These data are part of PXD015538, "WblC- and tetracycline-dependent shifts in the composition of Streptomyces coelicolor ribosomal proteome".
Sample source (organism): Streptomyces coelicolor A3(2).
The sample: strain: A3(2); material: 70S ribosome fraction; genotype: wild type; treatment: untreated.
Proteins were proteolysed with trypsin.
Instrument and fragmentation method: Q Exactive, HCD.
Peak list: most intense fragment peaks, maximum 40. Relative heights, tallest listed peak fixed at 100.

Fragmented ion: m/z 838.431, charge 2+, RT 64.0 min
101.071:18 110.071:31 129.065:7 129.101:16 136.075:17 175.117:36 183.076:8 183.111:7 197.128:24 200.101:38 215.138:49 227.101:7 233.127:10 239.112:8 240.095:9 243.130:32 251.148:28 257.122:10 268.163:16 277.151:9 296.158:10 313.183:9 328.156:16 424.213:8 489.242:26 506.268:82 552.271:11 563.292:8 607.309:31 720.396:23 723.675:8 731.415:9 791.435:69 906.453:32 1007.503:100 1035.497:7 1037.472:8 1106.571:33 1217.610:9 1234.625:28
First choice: ELAQQVTDALTPYAR
ID confidence: very strong, 99%
Molecular formula: C73H118N20O25
Matched intensity: 76%
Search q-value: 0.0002
Residues whose order the peaks leave open: E1-L2, A3-Q4, P12-A14
Peaks accounted for: 101.071 -> immonium Q, 136.075 -> immonium Y, 175.117 -> y1, 200.101 -> internal AQ, 215.138 -> a2, 243.130 -> b2, 257.122 -> internal QQ, 296.158 -> b3-H2O, 313.183 -> internal LAQ, 328.156 -> internal AQQ, 424.213 -> b4-H2O, 489.242 -> y4-NH3, 506.268 -> y4, 552.271 -> b5-H2O, 607.309 -> y5, 720.396 -> y6, 791.435 -> y7, 906.453 -> y8, 1007.503 -> y9, 1106.571 -> y10, 1217.610 -> y11-NH3, 1234.625 -> y11